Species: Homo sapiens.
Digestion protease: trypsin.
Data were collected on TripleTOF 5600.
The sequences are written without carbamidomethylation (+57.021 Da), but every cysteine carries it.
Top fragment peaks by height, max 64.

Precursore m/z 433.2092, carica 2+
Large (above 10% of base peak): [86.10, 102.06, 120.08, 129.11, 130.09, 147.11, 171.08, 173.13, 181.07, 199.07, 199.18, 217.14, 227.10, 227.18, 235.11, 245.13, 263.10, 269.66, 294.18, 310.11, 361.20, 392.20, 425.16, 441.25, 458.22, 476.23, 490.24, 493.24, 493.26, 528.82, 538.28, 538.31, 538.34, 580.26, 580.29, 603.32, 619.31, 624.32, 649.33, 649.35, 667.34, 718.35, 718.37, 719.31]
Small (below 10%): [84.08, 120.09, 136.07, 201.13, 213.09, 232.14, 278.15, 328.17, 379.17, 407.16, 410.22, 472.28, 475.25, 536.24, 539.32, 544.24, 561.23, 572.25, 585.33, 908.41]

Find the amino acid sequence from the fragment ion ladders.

Charge 2+ and m/z 433.2092 put the neutral mass of the precursor at 864.404 Da.

y series, reading in from the C-terminus, initial value water plus a proton (19.018):
y1 147.11: +128.09 = K
y2 294.18: +147.07 = F
y3 441.25: +147.07 = F
y4 538.31: +97.06 = P
y5 667.34: +129.03 = E
Step from the final y ion to the whole peptide (MH+): 198.07 = an unread stretch

Starting from a proton (1.007), the b series reads from the N-terminus:
b(n) 199.07: +198.06 = an unread stretch
b(n) 425.16: +226.09 = a gap consistent with E + P
b(n) 719.31: +294.15 = perhaps F + F
From the final b ion to the whole peptide (MH+ minus water): 128.09 = K

These steps get as far as <gap 198.06>EPFFK, leaving the gaps open.

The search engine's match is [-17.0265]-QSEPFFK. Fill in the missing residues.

[-17.0265]-QS accounts for the 198.06 gap (calc. 198.064).
Calculated mass 864.402 Da; observed 864.404 Da.

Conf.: 98%
Interpreted peaks: 120.08 is imm. F | 130.09 is y1-NH3 | 147.11 is y1 | 171.08 is a2 | 199.07 is b2 | 269.66 is y4++ | 294.18 is y2 | 310.11 is b3-H2O | 392.20 is PFF internal | 407.16 is b4-H2O | 425.16 is b4 | 441.25 is y3 | 538.31 is y4 | 649.33 is y5-H2O | 667.34 is y5 | 719.31 is b6